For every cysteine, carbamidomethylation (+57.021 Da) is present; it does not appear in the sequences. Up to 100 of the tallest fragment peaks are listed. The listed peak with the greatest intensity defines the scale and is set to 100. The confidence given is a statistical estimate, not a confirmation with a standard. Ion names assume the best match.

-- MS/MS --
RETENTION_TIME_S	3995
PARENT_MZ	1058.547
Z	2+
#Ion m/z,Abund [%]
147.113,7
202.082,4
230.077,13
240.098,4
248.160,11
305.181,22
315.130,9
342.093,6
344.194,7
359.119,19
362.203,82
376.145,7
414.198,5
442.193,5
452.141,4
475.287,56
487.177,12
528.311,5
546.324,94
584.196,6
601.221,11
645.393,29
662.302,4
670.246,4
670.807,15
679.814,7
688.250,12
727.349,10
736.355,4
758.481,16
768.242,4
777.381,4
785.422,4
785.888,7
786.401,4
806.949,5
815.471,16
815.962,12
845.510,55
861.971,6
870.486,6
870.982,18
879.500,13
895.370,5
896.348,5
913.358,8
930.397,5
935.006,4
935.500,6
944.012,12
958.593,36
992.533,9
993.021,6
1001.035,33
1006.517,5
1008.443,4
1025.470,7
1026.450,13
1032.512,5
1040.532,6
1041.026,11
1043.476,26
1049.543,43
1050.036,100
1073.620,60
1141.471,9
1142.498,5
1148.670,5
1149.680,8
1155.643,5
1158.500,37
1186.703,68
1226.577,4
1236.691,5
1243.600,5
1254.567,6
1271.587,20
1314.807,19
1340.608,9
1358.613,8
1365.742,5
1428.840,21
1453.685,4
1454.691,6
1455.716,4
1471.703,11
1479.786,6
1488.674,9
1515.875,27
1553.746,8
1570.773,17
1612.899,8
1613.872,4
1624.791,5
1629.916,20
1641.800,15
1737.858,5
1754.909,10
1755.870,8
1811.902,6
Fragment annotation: 147.113 y1 +K, 248.160 y2 +T, 305.181 y3 +G, 362.203 y4 +G, 475.287 y5 +L, 546.324 y6 +A, 645.393 y7 +V, 758.481 y8 +L, 845.510 y9 +S, 958.593 y10 +I, 1073.620 y11 +D, 1186.703 y12 +L, 1314.807 y13 +K, 1428.840 y14 +N, 1515.875 y15 +S, 1629.916 y16 +N, 944.012 y18 2+ +EQ, 1001.035 y19 2+ +N, 230.077 b2 +DN, 359.119 b3 +E, 487.177 b4 +Q, 601.221 b5 +N, 688.250 b6 +S, 930.397 b8 +NK, 1043.476 b9 +L, 1158.500 b10 +D, 1271.587 b11 +I, 1358.613 b12 +S, 679.814 b12 2+, 1471.703 b13 +L, 736.355 b13 2+, 1570.773 b14 +V, 785.888 b14 2+, 1641.800 b15 +A, 1811.902 b17 +LG, 344.194 y4-H2O, 528.311 y6-H2O, 1612.899 y16-NH3, 806.949 y16-NH3 2+, 870.486 y17-H2O 2+, 870.982 y17-NH3 2+, 935.006 y18-H2O 2+, 935.500 y18-NH3 2+, 342.093 b3-NH3, 584.196 b5-NH3, 670.246 b6-H2O, 913.358 b8-NH3, 1025.470 b9-H2O, 1026.450 b9-NH3, 1141.471 b10-NH3, 1254.567 b11-NH3, 1340.608 b12-H2O, 670.807 b12-H2O 2+, 1453.685 b13-H2O, 727.349 b13-H2O 2+, 1553.746 b14-NH3, 777.381 b14-NH3 2+, 1624.791 b15-NH3, 1737.858 b16-NH3, 202.082 a2, 1049.543 precursor-H2O 2+, 1050.036 precursor-NH3 2+, 1454.691 b13-H2O isotope
Proposed peptide: DNEQNSNKLDISLVALGGTK
Match confidence: 99%
Runners-up: none found
Mods: none; Chemical formula: C88H150N26O34; Matched intensity: 84%; Backbone bonds with an ion: 19 of 19; Source protein: Putative outer membrane protein (PBR_0630, D8DZM3); Protein positions: 542-561; Order not shown by the fragments: none

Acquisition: Biological source: Segatella baroniae B14. Experimental condition: strain: B14; material: cells; medium: M2-B. Proteins were cut into peptides with trypsin. Setup: Q Exactive HF, HCD.